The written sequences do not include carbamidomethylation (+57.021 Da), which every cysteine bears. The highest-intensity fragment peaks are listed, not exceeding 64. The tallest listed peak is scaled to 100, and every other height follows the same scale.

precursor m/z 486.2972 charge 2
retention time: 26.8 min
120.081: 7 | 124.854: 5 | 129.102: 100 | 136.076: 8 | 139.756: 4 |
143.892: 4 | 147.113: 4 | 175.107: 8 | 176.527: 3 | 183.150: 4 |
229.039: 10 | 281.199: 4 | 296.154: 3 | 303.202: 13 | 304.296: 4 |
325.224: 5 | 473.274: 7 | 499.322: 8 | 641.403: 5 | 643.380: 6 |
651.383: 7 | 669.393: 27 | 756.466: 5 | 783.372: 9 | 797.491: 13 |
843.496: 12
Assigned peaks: 175.11 y2+ +VG; 303.20 y3+ +K; 499.32 y5+ +PV; 643.38 y7+ +GS; 756.47 y8+ +I; 843.50 y9+ +S; 473.27 b5+; 669.39 b7+ +PV; 797.49 b8+ +K; 651.38 b7-H2O+; 641.40 a7+; 325.22 int(PVK)
Possible identities:
1. KSIGSPVKVG: 99%
PTMs: none
Molecular formula: C43H78N12O13
Error: -1.3 ppm
Intensity explained: 41%
Bonds covered: 6 of 9
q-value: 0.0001
Protein: Protein disulfide-isomerase TMX3 (TMX3, Q96JJ7)
Location: 71-80
Precursor neutral mass: 970.580 Da

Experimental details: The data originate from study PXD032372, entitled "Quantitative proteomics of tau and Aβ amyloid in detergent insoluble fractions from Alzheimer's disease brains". The sample analysed here came from Homo sapiens. Recorded for this sample: material: frontal cortex; clinical group: Alzheimer's disease. Digested with Lys-N. These are HCD spectra acquired on Orbitrap Eclipse.